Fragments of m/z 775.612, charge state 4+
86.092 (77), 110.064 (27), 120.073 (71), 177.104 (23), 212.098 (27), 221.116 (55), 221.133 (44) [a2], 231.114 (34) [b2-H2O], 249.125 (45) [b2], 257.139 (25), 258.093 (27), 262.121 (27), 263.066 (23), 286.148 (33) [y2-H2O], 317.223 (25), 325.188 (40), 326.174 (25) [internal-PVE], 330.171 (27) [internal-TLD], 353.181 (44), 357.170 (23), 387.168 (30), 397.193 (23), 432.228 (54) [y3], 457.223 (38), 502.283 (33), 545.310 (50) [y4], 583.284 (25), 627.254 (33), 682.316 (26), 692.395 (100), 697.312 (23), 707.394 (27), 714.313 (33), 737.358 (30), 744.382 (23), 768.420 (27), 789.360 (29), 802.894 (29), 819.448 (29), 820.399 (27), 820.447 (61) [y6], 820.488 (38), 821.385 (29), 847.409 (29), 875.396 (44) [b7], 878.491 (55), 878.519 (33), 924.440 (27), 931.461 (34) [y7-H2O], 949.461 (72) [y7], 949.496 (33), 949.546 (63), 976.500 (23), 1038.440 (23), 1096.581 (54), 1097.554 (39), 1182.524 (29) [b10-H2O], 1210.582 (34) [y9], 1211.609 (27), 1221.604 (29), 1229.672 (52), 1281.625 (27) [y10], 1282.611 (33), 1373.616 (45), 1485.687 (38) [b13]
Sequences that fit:
1. FTLDC(cam)THPVEDGIM(ox)DAANFEQFLQER, probability 0.90
Formula: C134H199N35O46S2 | Matched intensity: 27% | Bond coverage: 9 of 25 | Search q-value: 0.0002

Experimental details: The sample was obtained from Homo sapiens. Sample conditions: strain: 414C2 induced pluripotent stem cell line; material: cells. Peptides were generated by digestion with trypsin. Source instrument: TripleTOF 5600.